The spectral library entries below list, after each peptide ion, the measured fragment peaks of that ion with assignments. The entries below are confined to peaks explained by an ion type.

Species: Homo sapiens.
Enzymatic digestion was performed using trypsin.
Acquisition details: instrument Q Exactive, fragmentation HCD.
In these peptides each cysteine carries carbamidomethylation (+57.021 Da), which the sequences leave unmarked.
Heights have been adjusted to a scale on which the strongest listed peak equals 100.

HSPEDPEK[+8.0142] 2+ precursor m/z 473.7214
110.071 100 imm(H)
137.116 75 y1-H2O
155.127 51 y1
197.103 15 a2
199.107 14 int. PE-CO
207.086 4 b2-H2O
225.097 64 b2
227.102 30 int. PE
266.158 9 y2-H2O
284.169 11 y2
342.128 21 int. PED
381.221 66 y3
429.160 7 int. SPED
496.248 7 y4
548.209 26 b5-H2O
566.218 17 b5
722.342 19 y6
809.370 11 y7
Assignment confidence: 0.99

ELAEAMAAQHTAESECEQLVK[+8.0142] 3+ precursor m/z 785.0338
101.071 10 imm(Q)
102.055 28 a1
110.071 16 imm(H)
137.116 18 y1-H2O
155.127 24 y1
173.092 12 int. TA
201.087 50 int. AE
203.084 8 int. AM
215.139 100 a2
225.123 13 b2-H2O
239.114 6 int. HT
243.133 31 b2
254.195 16 y2
272.124 26 int. AEA
274.121 9 int. AMA
296.160 20 b3-H2O
314.171 10 b3
367.278 9 y3
418.138 6 int. CEQ
425.203 15 b4-H2O
496.239 11 b5-H2O
710.833 7 y12-H2O 2+
711.328 8 y12-NH3 2+
719.839 9 y12 2+
854.903 11 y15 2+
920.424 10 y16 2+
955.944 9 y17 2+
1000.483 11 y8
1055.984 7 y19 2+
1129.523 6 y9
1200.566 11 y10
1301.610 15 y11
1438.667 9 y12
Assignment confidence: 0.99

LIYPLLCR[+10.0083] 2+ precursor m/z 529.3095
136.076 78 imm(Y)
185.128 25 y1
199.180 94 a2
227.175 43 b2
334.693 29 y5 2+
458.240 18 y3
571.323 28 y4
668.377 100 y5
831.443 57 y6
Assignment confidence: 0.99

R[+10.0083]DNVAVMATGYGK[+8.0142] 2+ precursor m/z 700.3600
104.053 20 imm(M)
136.076 72 imm(Y)
137.116 66 y1-H2O
155.127 34 y1
194.138 26 y2-H2O
212.148 100 y2
282.143 9 b2
333.182 9 b6 2+
375.211 29 y3
398.704 8 b7 2+
432.232 28 y4
467.259 7 a4
475.738 10 b9-H2O 2+
495.254 7 b4
533.279 25 y5
566.290 18 b5
604.317 15 y6
637.365 16 a6
665.357 51 b6
691.351 18 precursor-H2O 2+
735.357 11 y7
768.402 15 a7
796.399 29 b7
839.444 20 a8
867.436 25 b8
940.490 12 a9
968.480 11 b9
997.510 9 a10
1025.507 47 b10
1160.571 32 a11
1188.571 20 b11
1217.589 8 a12
1245.589 15 b12
Assignment confidence: 0.99

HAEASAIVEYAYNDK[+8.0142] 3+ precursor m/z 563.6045
102.055 21 imm(E)
110.072 32 imm(H)
136.076 100 imm(Y)
137.116 19 y1-H2O
155.127 15 y1
201.123 16 int. VE-CO
209.103 21 b2
229.117 12 int. VE
270.154 14 y2
367.170 14 y3-NH3
384.196 23 y3
478.203 11 b5-H2O
547.259 23 y4
549.241 29 b6-H2O
567.252 51 b6
618.295 21 y5
680.335 30 b7
781.360 24 y6
910.401 12 y7
Assignment confidence: 0.99

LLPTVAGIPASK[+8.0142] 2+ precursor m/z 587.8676
137.116 16 y1-H2O
155.127 9 y1
169.097 6 int. PA
171.112 31 int. VA
173.128 7 int. TV-CO
181.097 27 int. PT-H2O
199.107 35 int. PT
199.180 39 a2
201.123 6 int. TV
227.176 8 b2
242.159 18 y2
256.128 6 int. PAS
280.165 20 int. PTV-H2O
298.175 10 int. PTV
341.217 4 int. VAGI
369.213 6 int. PTVA
392.238 7 y4-H2O
410.248 100 y4
426.233 7 int. PTVAG
474.782 17 y10 2+
539.317 5 int. PTVAGI
580.354 20 y6
651.390 37 y7
750.458 27 y8
851.505 18 y9
948.559 9 y10
Assignment confidence: 0.99